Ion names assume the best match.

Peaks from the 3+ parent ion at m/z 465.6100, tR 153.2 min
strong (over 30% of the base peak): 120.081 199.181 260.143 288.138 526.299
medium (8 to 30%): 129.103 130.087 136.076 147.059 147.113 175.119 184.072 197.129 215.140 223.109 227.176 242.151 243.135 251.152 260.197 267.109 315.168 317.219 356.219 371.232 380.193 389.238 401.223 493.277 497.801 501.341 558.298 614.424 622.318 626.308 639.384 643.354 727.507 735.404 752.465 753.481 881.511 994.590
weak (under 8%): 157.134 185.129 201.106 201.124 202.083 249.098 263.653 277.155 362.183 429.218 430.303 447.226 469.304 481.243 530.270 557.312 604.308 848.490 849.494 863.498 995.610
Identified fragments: 147.11: y1 +K; 260.20: y2 +I; 389.24: y3 +E; 526.30: y4 +H; 263.65: y4²⁺; 639.38: y5 +L; 752.47: y6 +I; 881.51: y7 +E; 994.59: y8 +L; 497.80: y8²⁺; 288.14: b2 +[Carbamyl]-ML; 401.22: b3 +L; 643.35: b5 +LE; 129.10: y1-H2O; 130.09: y1-NH3; 371.23: y3-H2O; 863.50: y7-H2O; 147.06: a1; 260.14: a2; 356.22: internal LLE; 362.18: internal LHE-H2O; 380.19: internal LHE; 469.30: internal LLLE; 493.28: internal EILH
Plausible peptides:
1. [Carbamyl]-MLLLEILHEIK, 90%
Chemical formula: C64H111N15O17S; Theoretical neutral mass: 1393.8003 Da; Matched intensity: 46%; From protein: ERO1-like protein alpha (ERO1A, Q96HE7); Protein positions: 342-352; Organism: Homo sapiens; Residues the ladder does not order: M1-L2

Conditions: Derived from Homo sapiens. Experimental condition: run type: fraction series; strain: HEK293; material: cells; dose: 250 µg peptide; fraction: 04. Enzymatic digestion was performed using trypsin. The spectra were recorded with HCD fragmentation.